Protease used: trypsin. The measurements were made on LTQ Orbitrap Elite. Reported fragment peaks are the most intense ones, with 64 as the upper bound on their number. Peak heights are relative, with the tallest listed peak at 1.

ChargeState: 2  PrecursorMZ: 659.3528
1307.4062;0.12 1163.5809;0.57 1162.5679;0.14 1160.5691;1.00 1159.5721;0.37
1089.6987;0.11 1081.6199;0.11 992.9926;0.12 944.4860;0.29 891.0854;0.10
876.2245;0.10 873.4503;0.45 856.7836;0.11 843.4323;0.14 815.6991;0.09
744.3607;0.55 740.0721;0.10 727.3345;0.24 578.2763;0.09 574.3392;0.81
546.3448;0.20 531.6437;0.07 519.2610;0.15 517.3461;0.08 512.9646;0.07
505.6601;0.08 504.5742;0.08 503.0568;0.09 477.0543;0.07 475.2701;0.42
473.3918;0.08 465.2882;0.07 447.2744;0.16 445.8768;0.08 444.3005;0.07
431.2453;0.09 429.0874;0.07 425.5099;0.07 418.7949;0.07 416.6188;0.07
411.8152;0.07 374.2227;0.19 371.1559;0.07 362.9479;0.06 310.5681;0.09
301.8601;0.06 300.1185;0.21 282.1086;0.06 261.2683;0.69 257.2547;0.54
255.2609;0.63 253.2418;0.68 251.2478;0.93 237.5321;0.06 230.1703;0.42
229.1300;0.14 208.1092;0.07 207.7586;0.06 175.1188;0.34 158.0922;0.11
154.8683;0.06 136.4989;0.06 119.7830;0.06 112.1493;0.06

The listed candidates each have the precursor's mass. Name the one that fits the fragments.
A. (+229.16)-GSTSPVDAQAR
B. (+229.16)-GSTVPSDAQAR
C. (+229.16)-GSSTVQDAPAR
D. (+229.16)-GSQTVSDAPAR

Answer B: (+229.16)-GSTVPSDAQAR. Counting the matched b and y ions gives 6 for A, 8 for B, 3 for C and 3 for D.

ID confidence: 0.99
Labelled peaks:
158.0922: y1-NH3
175.1188: y1
229.1300: y2-NH3
230.1703: intact tag
282.1086: int(PSD-H2O)
300.1185: int(PSD)
371.1559: int(PSDA)
374.2227: b2
447.2744: a3
475.2701: b3
546.3448: a4
574.3392: b4
727.3345: y7-NH3
744.3607: y7
843.4323: y8
873.4503: b7
944.4860: b8